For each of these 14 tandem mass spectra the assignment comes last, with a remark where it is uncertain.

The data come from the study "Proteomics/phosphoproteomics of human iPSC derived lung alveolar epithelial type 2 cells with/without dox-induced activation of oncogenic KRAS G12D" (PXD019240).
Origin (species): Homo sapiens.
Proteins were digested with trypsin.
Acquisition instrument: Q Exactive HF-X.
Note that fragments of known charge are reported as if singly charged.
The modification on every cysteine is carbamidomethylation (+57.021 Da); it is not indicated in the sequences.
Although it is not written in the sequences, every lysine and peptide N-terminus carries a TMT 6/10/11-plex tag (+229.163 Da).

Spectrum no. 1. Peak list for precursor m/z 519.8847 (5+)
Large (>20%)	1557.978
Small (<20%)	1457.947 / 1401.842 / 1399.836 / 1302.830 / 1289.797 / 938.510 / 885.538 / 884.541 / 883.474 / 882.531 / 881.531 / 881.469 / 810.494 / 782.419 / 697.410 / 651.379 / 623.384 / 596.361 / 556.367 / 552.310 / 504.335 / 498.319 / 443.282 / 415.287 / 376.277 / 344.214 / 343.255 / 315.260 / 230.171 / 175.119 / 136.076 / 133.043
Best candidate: NVLCSACSGQGGKSGAVQK
Assignment confidence: 90%
Formula: C99[13C]12H190N29[15N]3O34S2 | Explained intensity: 16% | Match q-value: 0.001 | Precursor neutral mass: 2594.387 Da
Assignments:
133.043  imm(C(cam))
230.171  cleaved tag
344.214  b1
376.277  y1
415.287  a2
443.282  b2
504.335  y2
556.367  b3
1289.797  y9
1399.836  y10-H2O

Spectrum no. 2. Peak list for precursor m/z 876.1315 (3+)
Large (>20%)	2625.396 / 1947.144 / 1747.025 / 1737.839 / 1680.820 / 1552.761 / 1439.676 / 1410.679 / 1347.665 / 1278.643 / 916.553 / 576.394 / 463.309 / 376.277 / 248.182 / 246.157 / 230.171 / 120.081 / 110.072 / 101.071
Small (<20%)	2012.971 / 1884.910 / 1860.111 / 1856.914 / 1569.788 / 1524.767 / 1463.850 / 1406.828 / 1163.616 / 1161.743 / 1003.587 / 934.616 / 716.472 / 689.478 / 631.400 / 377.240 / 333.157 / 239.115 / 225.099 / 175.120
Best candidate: FVTKINMNGINNSSGMVDAR
Assignment confidence: 90%
Formula: C106[13C]8H190N30[15N]2O34S2 | Explained intensity: 23% | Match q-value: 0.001 | Precursor neutral mass: 2625.373 Da
Assignments:
120.081  imm(F)
175.120  y1
230.171  cleaved tag
246.157  y2
377.240  b1
934.616  b4
1161.743  b6
1406.828  b8
1463.850  b9

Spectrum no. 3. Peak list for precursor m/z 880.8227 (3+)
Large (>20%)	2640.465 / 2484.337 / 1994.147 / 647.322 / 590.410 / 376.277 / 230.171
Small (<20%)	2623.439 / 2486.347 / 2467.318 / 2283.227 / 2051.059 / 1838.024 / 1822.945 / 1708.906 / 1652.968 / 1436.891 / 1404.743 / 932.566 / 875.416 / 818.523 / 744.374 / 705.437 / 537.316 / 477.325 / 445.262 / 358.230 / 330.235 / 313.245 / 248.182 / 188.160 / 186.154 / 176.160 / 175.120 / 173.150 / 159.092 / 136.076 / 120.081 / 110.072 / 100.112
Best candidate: QSSDPMLSEFKNLDITK
Assignment confidence: 99%
Formula: C108[13C]12H197N24[15N]3O36S | Explained intensity: 74% | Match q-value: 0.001 | Precursor neutral mass: 2639.446 Da
Assignments:
120.081  imm(F)
230.171  cleaved tag
330.235  a1
358.230  b1
376.277  y1
445.262  b2
477.325  y2
590.410  y3
647.322  b4
705.437  y4
744.374  b5
818.523  y5
875.416  b6
932.566  y6
1436.891  y8
1652.968  y10
1708.906  b11
1822.945  b12
1994.147  y13
2051.059  b14
2283.227  y16
2640.465  precursor

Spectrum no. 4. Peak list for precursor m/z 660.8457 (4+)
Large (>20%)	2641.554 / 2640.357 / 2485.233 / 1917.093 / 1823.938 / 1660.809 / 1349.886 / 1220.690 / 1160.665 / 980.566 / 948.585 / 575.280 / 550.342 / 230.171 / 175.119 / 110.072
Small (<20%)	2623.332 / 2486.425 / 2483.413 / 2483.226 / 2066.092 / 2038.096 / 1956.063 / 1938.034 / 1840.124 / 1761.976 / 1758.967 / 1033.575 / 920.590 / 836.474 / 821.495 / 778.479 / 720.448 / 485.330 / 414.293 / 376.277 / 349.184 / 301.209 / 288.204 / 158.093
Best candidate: FMKDTRPPFTNSGQPESSR
Assignment confidence: 90%
Formula: C109[13C]8H184N30[15N]2O35S | Explained intensity: 35% | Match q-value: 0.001 | Precursor neutral mass: 2639.354 Da
Assignments:
158.093  y1-NH3
175.119  y1
230.171  cleaved tag
349.184  y3
575.280  y5
980.566  b4
1220.690  b6-NH3
1660.809  y15
1938.034  b13
2038.096  a14
2066.092  b14
2640.357  precursor

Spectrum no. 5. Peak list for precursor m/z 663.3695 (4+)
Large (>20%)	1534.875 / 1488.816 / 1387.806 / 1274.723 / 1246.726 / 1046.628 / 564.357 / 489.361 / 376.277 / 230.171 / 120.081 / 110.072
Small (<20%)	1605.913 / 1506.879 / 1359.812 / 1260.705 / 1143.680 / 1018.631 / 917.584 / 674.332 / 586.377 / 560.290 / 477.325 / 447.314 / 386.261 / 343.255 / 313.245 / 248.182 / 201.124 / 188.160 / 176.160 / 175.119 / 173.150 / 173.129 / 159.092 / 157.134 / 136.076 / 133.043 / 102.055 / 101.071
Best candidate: SNENLDKIDMSLDDIIK
Assignment confidence: 90%
Formula: C106[13C]12H199N24[15N]3O38S | Explained intensity: 29% | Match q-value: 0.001 | Precursor neutral mass: 2649.449 Da
Assignments:
102.055  imm(E)
230.171  cleaved tag
376.277  y1
489.361  y2
560.290  b3
674.332  b4

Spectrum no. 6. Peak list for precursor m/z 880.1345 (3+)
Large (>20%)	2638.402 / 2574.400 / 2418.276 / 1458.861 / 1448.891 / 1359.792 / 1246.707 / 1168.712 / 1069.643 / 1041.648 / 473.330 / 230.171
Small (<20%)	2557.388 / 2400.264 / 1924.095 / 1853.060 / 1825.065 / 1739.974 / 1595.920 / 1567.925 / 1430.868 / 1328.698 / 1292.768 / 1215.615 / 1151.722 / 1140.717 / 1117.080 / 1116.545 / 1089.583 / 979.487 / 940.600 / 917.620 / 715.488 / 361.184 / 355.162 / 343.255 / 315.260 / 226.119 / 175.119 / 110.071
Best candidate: ISGASEKDIVHSGLAYTM[Oxidation]ER
Assignment confidence: 90%
Formula: C108[13C]8H190N28[15N]2O37S | Explained intensity: 40% | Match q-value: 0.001 | Precursor neutral mass: 2637.382 Da
Assignments:
110.071  imm(H)
175.119  y1
230.171  cleaved tag
315.260  a1
343.255  b1
979.487  y9-CH4SO
1116.545  y10-CH4SO
1215.615  y11-CH4SO
1246.707  b8
1328.698  y12-CH4SO
1359.792  b9
1430.868  a10
1458.861  b10
1567.925  a11
1595.920  b11
1739.974  b13
1825.065  a14
1853.060  b14
1924.095  b15
2638.402  precursor

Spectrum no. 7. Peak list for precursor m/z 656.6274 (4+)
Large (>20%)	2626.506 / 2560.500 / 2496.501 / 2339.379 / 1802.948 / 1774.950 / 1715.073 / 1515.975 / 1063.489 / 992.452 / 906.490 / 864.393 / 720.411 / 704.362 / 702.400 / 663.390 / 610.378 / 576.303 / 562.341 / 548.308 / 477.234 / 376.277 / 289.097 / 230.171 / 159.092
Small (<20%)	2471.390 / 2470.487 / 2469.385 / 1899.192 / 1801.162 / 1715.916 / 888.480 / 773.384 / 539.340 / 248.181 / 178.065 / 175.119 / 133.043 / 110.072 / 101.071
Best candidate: KLLTEKDAQIAM[Oxidation]M[Oxidation]QQR
Assignment confidence: 55%
Other candidates: MSQQDAVAALSERLLVAAYK picked at isotope +1 - 5%
Different peptides fit this precursor.
Precursor neutral mass: 2622.480 Da
Assignments (first sequence):
101.071  imm(Q)
175.119  y1
230.171  cleaved tag
1515.975  b7
1715.073  b9
1899.192  b11

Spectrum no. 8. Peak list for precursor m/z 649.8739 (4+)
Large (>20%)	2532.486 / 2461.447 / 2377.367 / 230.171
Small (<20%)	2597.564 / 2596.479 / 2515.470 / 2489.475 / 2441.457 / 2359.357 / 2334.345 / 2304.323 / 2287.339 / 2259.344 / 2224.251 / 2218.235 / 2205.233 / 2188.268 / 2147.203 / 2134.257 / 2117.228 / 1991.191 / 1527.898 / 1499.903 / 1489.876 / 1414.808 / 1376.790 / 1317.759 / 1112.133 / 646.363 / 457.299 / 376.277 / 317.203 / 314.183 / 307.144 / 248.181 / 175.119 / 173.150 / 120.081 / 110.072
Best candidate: SVETLKEMIKSGM[Oxidation]NVAR
Assignment confidence: 90%
Formula: C103[13C]12H201N26[15N]3O33S2 | Explained intensity: 21% | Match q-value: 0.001 | Precursor neutral mass: 2595.466 Da
Assignments:
175.119  y1
230.171  cleaved tag
317.203  b1
646.363  b4
1376.790  b8
1489.876  b9
1991.191  b12
2117.228  y15-CH4SO
2188.268  b14-CH4SO
2287.339  b15-CH4SO
2596.479  precursor

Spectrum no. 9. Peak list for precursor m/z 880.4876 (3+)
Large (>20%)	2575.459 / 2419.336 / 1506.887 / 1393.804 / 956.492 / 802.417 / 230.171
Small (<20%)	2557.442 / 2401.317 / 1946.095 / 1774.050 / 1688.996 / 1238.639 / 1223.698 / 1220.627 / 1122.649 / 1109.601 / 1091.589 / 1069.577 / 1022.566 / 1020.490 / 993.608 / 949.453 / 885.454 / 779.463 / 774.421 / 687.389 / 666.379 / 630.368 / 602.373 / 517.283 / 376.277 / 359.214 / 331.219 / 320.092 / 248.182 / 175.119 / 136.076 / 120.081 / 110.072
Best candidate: EGTIGDM[Oxidation]AILGITESFQVKR
Assignment confidence: 99%
Formula: C110[13C]8H197N27[15N]2O36S | Explained intensity: 62% | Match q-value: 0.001 | Precursor neutral mass: 2638.441 Da
Assignments:
120.081  imm(F)
175.119  y1
230.171  cleaved tag
320.092  GDM[Oxidation] internal
331.219  a1
359.214  b1
517.283  b3
602.373  a4
630.368  b4
687.389  b5
774.421  a6
802.417  b6
885.454  b7-CH4SO
949.453  b7
956.492  b8-CH4SO
993.608  y6
1020.490  b8
1069.577  b9-CH4SO
1122.649  y7
1223.698  y8
1393.804  y10
1506.887  y11
1774.050  y14-CH4SO
1946.095  y16-CH4SO

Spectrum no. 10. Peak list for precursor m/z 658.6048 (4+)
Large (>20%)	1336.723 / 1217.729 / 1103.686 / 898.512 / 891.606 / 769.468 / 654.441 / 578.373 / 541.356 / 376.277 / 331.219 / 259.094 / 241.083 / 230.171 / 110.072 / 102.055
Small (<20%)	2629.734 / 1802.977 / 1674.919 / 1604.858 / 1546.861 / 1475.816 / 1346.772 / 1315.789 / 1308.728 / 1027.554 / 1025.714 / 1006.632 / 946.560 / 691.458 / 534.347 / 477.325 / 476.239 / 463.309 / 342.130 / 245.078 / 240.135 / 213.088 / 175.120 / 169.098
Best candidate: TPLLDEEEEENPDKASK
Assignment confidence: 99%
Formula: C105[13C]12H190N23[15N]3O41 | Explained intensity: 70% | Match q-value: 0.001 | Precursor neutral mass: 2630.390 Da
Assignments:
102.055  imm(E)
213.088  PD internal
230.171  cleaved tag
241.083  EE-H2O internal
245.078  DE internal
259.094  EE internal
331.219  b1
376.277  y1
463.309  y2
534.347  y3
541.356  b3
654.441  b4
769.468  b5
891.606  y4
898.512  b6
1006.632  y5
1027.554  b7
1103.686  y6
1217.729  y7
1346.772  y8
1475.816  y9
1604.858  y10

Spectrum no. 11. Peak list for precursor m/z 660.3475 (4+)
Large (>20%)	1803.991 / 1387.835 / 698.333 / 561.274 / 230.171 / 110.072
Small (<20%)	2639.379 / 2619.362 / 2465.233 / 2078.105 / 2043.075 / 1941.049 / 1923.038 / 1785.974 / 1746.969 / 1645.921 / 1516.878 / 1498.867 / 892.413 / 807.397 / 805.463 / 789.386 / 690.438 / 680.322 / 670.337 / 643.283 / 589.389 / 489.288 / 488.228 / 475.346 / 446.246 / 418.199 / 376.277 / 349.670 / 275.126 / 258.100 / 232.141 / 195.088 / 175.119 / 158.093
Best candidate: TDDHHGTEEPKQDTNVK
Assignment confidence: 99%
Formula: C103[13C]12H183N28[15N]3O39 | Explained intensity: 87% | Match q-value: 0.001 | Precursor neutral mass: 2637.361 Da
Assignments:
110.072  imm(H)
195.088  HG internal
230.171  cleaved tag
275.126  HH internal
349.670  b4 2+
376.277  y1
418.199  b5 2+
446.246  b2
475.346  y2
488.228  b7-H2O 2+
561.274  b3
589.389  y3
670.337  a4
680.322  b4-H2O
690.438  y4
698.333  b4
805.463  y5
892.413  b6
1387.835  y8
1498.867  y9-H2O
1516.878  y9
1645.921  y10
1746.969  y11
1785.974  y12-H2O
1803.991  y12
1923.038  y13-H2O
1941.049  y13
2078.105  y14

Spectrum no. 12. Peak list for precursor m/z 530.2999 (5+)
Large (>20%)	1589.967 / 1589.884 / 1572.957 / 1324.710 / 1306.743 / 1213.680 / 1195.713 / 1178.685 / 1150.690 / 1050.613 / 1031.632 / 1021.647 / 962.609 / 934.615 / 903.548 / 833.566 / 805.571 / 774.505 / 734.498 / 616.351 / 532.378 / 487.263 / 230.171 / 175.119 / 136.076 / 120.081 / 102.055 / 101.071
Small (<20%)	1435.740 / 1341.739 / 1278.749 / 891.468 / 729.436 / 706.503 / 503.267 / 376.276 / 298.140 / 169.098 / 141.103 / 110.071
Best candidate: FKVESEQQYFEIEKR
Assignment confidence: 99%
Formula: C113[13C]12H194N25[15N]3O34 | Explained intensity: 73% | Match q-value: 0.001 | Precursor neutral mass: 2646.463 Da
Assignments:
101.071  imm(Q)
102.055  imm(E)
120.081  imm(F)
136.076  imm(Y)
175.119  y1
230.171  cleaved tag
532.378  y2
706.503  a2
729.436  EIEK internal
734.498  b2
774.505  y4
805.571  a3
833.566  b3
903.548  y5
934.615  a4
962.609  b4
1031.632  b5-H2O
1050.613  y6
1150.690  a6
1178.685  b6
1213.680  y7
1278.749  a7
1306.743  b7
1324.710  y8-NH3
1341.739  y8

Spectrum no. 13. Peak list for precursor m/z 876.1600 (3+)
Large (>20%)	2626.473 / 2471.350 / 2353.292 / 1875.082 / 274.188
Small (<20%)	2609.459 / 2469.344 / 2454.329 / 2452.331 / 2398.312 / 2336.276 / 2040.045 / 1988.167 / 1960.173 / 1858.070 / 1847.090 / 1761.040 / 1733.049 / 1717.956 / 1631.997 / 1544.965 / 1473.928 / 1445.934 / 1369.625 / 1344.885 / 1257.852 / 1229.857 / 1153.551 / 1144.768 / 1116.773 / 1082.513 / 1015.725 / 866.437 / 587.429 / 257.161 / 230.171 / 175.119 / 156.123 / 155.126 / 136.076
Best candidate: KAKEISEASENIYSDVR
Assignment confidence: 99%
Formula: C106[13C]12H195N26[15N]3O37 | Explained intensity: 82% | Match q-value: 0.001 | Precursor neutral mass: 2625.458 Da
Assignments:
136.076  imm(Y)
175.119  y1
230.171  cleaved tag
257.161  y2-NH3
274.188  y2
587.429  b1
866.437  y7
1015.725  b3
1082.513  y9
1116.773  a4
1144.768  b4
1153.551  y10
1229.857  a5
1257.852  b5
1344.885  b6
1369.625  y12
1445.934  a7
1473.928  b7
1544.965  b8
1631.997  b9
1733.049  a10
1761.040  b10
1847.090  a11
1858.070  b11-NH3
1875.082  b11
1960.173  a12
1988.167  b12
2040.045  y16
2336.276  b15-NH3
2353.292  b15
2626.473  precursor

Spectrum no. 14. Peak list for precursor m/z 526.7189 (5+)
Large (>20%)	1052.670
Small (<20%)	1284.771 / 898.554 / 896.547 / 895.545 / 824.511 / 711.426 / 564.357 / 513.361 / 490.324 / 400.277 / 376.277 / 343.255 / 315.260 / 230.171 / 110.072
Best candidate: GLLPSEGIVHLHSETKPK
Assignment confidence: 60%
Precursor neutral mass: 2628.558 Da
Assignments:
110.072  imm(H)
230.171  cleaved tag
376.277  y1
400.277  b2
513.361  b3
1284.771  y7